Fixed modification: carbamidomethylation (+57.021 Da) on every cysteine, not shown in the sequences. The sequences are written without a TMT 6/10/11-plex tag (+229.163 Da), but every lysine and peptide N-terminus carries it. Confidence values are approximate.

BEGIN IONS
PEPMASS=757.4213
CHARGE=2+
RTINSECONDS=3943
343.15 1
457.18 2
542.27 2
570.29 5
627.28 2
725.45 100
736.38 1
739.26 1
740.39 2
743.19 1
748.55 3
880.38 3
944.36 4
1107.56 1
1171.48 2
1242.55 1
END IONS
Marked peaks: [(343.15, "b1"), (457.18, "b2"), (542.27, "a3"), (570.29, "b3"), (748.55, "parent-H2O²⁺"), (944.36, "y8"), (1171.48, "y10"), (1242.55, "b9")]
Proposed peptide: LNIPM[Oxidation]SQVNPR
Confidence: good
Other candidates: none in contention
Molecular formula: C62[13C]4H113N18[15N]O19S
Explained intensity: 16%
Backbone bonds with an ion: 4 of 10
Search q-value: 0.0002
Species: Homo sapiens
Measured neutral mass: 1512.828 Da

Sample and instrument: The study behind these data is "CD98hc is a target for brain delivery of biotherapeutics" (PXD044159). The sample was prepared from Homo sapiens. Enzyme: trypsin. Recorded with CID fragmentation (instrument: Orbitrap Fusion). Expect fragment mass errors of up to 0.5 m/z.